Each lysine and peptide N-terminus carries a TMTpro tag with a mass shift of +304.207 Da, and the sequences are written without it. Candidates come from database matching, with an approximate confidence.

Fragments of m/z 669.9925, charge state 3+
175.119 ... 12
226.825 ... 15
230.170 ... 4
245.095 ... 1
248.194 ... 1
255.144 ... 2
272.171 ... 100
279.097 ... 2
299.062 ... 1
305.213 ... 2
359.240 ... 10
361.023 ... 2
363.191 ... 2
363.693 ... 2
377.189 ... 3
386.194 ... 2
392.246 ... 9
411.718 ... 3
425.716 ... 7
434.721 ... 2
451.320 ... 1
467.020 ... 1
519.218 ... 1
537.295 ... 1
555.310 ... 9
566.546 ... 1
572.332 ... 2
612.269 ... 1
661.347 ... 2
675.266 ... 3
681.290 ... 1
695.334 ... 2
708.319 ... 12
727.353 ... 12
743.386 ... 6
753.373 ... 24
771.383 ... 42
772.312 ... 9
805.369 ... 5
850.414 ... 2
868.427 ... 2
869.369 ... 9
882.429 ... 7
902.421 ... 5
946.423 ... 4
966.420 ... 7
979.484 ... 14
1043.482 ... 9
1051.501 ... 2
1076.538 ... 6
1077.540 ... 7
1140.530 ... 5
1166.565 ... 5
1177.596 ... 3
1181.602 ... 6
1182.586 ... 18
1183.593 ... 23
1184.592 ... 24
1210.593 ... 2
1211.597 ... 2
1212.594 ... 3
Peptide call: SYDTPPPPM[+15.9949]EVSDPR
Reliability: 99%
PTMs: oxidation on M9; Formula: C81[13C]7H135N19[15N]2O30S; Precursor mass error: -1.2 ppm; Share of listed intensity explained: 55%; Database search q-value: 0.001; Protein: 2,3-bisphosphoglycerate-dependent phosphoglycerate mutase (gpmA, Q6MJP3); Location: 116-130; Neutral mass: 2006.956 Da; Order not shown by the fragments: D3-T4, P8-D13
Ions assigned:
175.119 ... 12 [y1]
226.825 ... 15 [unknown]
230.170 ... 4 [unknown]
245.095 ... 1 [int. PM[+15.9949]]
248.194 ... 1 [unknown]
255.144 ... 2 [y2-NH3]
272.171 ... 100 [y2]
279.097 ... 2 [int. YD]
299.062 ... 1 [unknown]
305.213 ... 2 [whole tag]
359.240 ... 10 [unknown]
361.023 ... 2 [unknown]
363.191 ... 2 [unknown]
363.693 ... 2 [unknown]
377.189 ... 3 [unknown]
386.194 ... 2 [unknown]
392.246 ... 9 [b1]
411.718 ... 3 [unknown]
425.716 ... 7 [unknown]
434.721 ... 2 [unknown]
451.320 ... 1 [unknown]
467.020 ... 1 [unknown]
519.218 ... 1 [unknown]
537.295 ... 1 [b2-H2O]
555.310 ... 9 [b2]
566.546 ... 1 [unknown]
572.332 ... 2 [unknown]
612.269 ... 1 [unknown]
661.347 ... 2 [unknown]
675.266 ... 3 [int. PM[+15.9949]EVSD]
681.290 ... 1 [unknown]
695.334 ... 2 [unknown]
708.319 ... 12 [unknown]
727.353 ... 12 [unknown]
743.386 ... 6 [a4]
753.373 ... 24 [b4-H2O]
771.383 ... 42 [b4]
772.312 ... 9 [unknown]
805.369 ... 5 [unknown]
850.414 ... 2 [unknown]
868.427 ... 2 [unknown]
869.369 ... 9 [unknown]
882.429 ... 7 [y8-CH4SO]
902.421 ... 5 [unknown]
946.423 ... 4 [y8]
966.420 ... 7 [unknown]
979.484 ... 14 [y9-CH4SO]
1043.482 ... 9 [y9]
1051.501 ... 2 [unknown]
1076.538 ... 6 [y10-CH4SO]
1077.540 ... 7 [y10-CH4SO 13C]
1140.530 ... 5 [y10]
1166.565 ... 5 [unknown]
1177.596 ... 3 [unknown]
1181.602 ... 6 [unknown]
1182.586 ... 18 [unknown]
1183.593 ... 23 [unknown]
1184.592 ... 24 [unknown]
1210.593 ... 2 [unknown]
1211.597 ... 2 [unknown]
1212.594 ... 3 [unknown]

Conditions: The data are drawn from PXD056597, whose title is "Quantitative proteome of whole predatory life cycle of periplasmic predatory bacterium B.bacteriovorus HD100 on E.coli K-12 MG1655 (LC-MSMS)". The sample was obtained from Bdellovibrio bacteriovorus HD100. The sample: strain: HD100 and K-12 MG1655; material: cell pellet; genotype: wild type; medium: Ca/HEPES buffer. Protease used: trypsin. Instrument used: Orbitrap Fusion Lumos.